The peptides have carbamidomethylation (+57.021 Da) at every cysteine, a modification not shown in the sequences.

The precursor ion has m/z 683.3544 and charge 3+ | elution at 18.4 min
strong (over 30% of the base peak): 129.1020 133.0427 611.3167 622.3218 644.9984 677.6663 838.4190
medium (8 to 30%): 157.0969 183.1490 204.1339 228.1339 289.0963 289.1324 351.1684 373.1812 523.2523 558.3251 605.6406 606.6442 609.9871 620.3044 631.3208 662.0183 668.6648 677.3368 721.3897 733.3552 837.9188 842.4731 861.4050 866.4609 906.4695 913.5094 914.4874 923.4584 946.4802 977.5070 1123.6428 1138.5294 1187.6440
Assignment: GVCGACKKPIAGQVVTAM(ox)GK (confident, 99%)
Elemental formula: C85H150N26O26S3; Monoisotopic mass: 2047.0377 Da; Error: +1.8 ppm; Matched intensity: 55%; Bonds covered: 10 of 19; Protein match: Paxillin (PXN, P49023); Residues: 356-375; Organism: Homo sapiens
Peaks accounted for:
m/z 204.1339: y(2)
m/z 351.1684: y(3)
m/z 523.2523: y(5)
m/z 622.3218: y(6)
m/z 721.3897: y(7)
m/z 906.4695: y(9)
m/z 977.5070: y(10)
m/z 1187.6440: y(12)
m/z 866.4609: y(17)^2+
m/z 946.4802: y(18)^2+
m/z 631.3208: y(18)^3+
m/z 157.0969: b(2)
m/z 861.4050: b(8)
m/z 558.3251: y(6)-CH4SO
m/z 842.4731: y(9)-CH4SO
m/z 913.5094: y(10)-CH4SO
m/z 1123.6428: y(12)-CH4SO
m/z 129.1020: a(2)
m/z 289.1324: a(3)
m/z 662.0183: parent-CH4SO^3+
m/z 228.1339: internal-QV
m/z 289.0963: internal-CGA
m/z 133.0427: imm. C(cam)

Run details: Sample: Homo sapiens. Proteins were proteolysed with trypsin. The measurements used Q Exactive as the mass spectrometer and HCD for fragmentation.